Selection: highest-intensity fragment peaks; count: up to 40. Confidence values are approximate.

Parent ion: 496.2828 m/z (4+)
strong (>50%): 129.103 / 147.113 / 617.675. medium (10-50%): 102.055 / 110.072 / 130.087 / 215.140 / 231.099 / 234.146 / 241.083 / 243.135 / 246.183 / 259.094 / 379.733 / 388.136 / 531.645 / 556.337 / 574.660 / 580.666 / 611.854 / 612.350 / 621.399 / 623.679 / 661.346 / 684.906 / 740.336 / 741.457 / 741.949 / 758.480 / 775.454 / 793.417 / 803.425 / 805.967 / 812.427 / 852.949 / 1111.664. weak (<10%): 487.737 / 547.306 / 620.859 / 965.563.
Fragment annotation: {"y1 +K": 147.11, "y2 +V": 246.18, "y5 +YVL": 621.40, "y6++ +H": 379.73, "y9 +PQK": 1111.66, "y9++": 556.34, "y10++ +E": 620.86, "y11++ +K": 684.91, "y13++ +EL": 805.97, "y14+++ +E": 580.67, "y15+++ +E": 623.68, "b2 +IE": 243.14, "b13++": 812.43, "y1-H2O": 129.10, "y1-NH3": 130.09, "y10-H2O++": 611.85, "y10-NH3++": 612.35, "b13-H2O++": 803.43, "a2": 215.14, "EE-CO internal": 231.10, "EE-H2O internal": 241.08, "EE internal": 259.09, "EEE internal": 388.14, "imm(E)": 102.06, "imm(H)": 110.07}
Leading candidate: IEEELKEPQKHYVLVK
Probability: 99%
Alternatives: none close
Modifications: none | Elemental formula: C91H148N22O27 | Matched intensity: 67% | Backbone bonds with an ion: 11 of 15 | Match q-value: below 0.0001 | Source protein: Conserved hypothetical archaeal protein (MMP0091, Q6M127) | Measured neutral mass: 1981.102 Da

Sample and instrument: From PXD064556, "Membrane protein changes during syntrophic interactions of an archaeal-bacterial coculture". Species listed for the study: Nitratidesulfovibrio vulgaris str. Hildenborough and Methanococcus maripaludis S2. Protease used: trypsin. The instrument in this experiment was Orbitrap Exploris 480; ions were fragmented by HCD.